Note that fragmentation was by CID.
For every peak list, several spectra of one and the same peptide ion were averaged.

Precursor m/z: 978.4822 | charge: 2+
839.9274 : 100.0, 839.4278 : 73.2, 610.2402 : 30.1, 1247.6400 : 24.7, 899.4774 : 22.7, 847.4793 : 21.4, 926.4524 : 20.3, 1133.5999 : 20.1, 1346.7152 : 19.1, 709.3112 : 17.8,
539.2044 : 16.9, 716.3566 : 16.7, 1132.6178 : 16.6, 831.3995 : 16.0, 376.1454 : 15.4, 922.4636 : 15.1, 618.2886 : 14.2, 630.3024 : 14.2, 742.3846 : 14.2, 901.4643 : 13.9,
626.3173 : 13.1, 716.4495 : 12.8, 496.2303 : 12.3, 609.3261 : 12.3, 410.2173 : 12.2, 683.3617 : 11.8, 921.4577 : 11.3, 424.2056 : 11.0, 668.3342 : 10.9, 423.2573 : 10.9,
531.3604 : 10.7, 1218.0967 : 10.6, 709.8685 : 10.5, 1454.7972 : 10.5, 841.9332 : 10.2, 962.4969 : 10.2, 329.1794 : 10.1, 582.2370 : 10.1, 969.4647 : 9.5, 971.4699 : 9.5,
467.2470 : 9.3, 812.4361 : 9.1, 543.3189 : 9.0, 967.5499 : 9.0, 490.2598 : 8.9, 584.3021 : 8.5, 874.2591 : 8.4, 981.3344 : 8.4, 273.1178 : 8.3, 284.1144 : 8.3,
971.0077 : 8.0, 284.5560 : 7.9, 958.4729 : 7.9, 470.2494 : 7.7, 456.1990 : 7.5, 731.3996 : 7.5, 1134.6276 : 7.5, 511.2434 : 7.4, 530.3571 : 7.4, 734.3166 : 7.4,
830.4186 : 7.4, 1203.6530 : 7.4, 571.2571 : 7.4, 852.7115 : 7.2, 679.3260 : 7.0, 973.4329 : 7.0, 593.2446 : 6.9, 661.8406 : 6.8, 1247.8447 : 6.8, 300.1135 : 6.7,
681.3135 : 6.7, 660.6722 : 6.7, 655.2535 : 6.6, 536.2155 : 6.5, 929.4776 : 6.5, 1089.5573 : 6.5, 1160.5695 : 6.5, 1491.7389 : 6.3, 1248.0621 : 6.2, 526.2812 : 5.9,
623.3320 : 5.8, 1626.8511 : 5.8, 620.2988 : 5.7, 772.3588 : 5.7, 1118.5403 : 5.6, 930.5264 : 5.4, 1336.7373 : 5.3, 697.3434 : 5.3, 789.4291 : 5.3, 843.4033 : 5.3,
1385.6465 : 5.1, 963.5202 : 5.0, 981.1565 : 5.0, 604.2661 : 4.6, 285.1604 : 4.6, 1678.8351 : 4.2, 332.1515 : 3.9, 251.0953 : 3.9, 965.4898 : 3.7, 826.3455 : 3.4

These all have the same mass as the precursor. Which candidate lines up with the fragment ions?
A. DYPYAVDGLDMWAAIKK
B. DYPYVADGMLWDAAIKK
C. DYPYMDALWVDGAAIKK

A, sequence DYPYAVDGLDMWAAIKK.

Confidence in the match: confident
Ion assignments: 251.10 = a2, 332.15 = int PYA, 376.15 = b3, 530.36 = y5, 539.20 = b4, 610.24 = b5, 681.31 = a6, 709.31 = b6, 716.45 = y6, 830.42 = y15-H2O^2, 839.43 = y15^2, 839.93 = y15^2 M+1, 847.48 = y7, 962.50 = y8, 969.46 = parent-H2O^2, 1132.62 = y10, 1247.64 = y11, 1346.72 = y12